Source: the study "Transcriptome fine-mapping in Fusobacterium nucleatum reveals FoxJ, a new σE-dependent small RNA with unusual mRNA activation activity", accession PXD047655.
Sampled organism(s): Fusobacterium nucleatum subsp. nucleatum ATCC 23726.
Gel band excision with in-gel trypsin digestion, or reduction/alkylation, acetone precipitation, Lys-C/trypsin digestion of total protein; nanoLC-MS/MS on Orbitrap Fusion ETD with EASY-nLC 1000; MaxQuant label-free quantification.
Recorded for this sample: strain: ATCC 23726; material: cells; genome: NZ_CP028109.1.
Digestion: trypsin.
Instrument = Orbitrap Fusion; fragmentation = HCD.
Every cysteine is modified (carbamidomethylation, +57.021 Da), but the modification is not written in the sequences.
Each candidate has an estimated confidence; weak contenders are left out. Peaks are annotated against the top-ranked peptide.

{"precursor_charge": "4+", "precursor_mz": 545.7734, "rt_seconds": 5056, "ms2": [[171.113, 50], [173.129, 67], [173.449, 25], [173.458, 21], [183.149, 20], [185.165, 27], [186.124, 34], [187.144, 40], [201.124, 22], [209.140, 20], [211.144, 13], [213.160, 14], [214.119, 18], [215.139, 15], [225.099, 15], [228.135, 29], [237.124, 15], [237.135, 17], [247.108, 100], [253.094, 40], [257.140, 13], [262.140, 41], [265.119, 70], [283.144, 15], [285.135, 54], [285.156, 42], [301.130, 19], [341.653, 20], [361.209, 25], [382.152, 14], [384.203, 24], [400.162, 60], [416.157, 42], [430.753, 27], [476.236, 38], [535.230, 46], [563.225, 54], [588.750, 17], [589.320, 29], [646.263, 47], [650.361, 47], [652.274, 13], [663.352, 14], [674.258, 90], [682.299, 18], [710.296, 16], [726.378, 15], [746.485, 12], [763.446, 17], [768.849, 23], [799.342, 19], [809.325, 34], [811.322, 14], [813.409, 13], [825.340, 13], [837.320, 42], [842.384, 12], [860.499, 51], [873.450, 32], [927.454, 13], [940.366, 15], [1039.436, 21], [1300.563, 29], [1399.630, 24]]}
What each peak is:
y2: 262.140
y3: 361.209
y4: 476.236
y5: 589.320
y6: 726.378
y7: 813.409
y8: 927.454
y11: 1300.563
y12: 1399.630
y13²⁺: 768.849
y14²⁺: 842.384
b2: 171.113
Suggested sequence: LGLNVFHVDEENSHIDVDK
Chance of being right: 99%
Other possibilities: none close
Modifications: none
Explained intensity: 16%
Backbone bonds with an ion: 12 of 18
From protein: Ferredoxin family protein (HMPREF0397_1658, D5REM3)
Location: 10-28
Organism: Fusobacterium nucleatum
Observed mass: 2179.064 Da